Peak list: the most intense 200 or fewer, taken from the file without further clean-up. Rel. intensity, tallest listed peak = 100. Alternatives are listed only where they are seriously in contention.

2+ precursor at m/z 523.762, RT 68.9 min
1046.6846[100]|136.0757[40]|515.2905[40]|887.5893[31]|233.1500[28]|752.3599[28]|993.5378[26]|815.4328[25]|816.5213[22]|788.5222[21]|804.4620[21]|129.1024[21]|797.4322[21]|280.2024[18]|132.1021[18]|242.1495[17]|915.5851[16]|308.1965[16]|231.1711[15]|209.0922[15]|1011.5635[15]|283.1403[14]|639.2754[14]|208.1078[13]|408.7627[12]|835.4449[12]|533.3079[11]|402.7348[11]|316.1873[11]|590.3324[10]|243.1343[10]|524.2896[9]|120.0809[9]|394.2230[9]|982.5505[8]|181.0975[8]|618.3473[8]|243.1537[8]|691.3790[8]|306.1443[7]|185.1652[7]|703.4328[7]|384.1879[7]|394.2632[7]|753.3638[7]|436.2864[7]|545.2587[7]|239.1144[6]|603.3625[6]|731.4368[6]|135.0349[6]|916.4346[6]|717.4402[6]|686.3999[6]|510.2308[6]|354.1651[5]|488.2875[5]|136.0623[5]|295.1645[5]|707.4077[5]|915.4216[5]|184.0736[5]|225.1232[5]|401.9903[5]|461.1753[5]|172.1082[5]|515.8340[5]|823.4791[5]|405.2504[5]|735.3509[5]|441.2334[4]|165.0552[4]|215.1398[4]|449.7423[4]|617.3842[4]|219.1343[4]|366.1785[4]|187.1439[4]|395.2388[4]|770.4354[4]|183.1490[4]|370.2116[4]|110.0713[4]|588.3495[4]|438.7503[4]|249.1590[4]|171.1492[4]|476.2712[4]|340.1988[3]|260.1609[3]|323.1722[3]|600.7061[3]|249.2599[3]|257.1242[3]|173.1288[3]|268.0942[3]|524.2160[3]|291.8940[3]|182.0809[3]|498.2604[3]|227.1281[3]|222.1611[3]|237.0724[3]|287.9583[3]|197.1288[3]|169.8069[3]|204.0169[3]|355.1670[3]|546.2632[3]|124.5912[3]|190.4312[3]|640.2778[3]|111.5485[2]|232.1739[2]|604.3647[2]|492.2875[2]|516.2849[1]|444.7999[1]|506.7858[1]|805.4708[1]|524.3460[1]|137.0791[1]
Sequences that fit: {"THAAEELYL": "90%"}
Modified residues: none
Cleavages seen: 5 of 8
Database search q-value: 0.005
Taxon: Homo sapiens
Measured neutral mass: 1045.509 Da
Order not shown by the fragments: T1-H2, A3-E5
Peak assignments:
  110.07 immonium H
  132.10 y1
  136.08 immonium Y
  137.08 immonium Y+i
  239.11 b2
  295.16 y2
  510.23 b5
  639.28 b6
  640.28 b6+i
  752.36 b7
  753.36 b7+i
  915.42 b8

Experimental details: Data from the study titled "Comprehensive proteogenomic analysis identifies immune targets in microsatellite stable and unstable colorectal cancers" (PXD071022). The sample originates from Homo sapiens. The sample: material: primary tumor tissue (colon); clinical group: colorectal adenocarcinoma; extract: HLA class I peptides (W6/32 immunoprecipitation). No digest: the peptides were measured without adding a protease. The instrument was Orbitrap Ascend.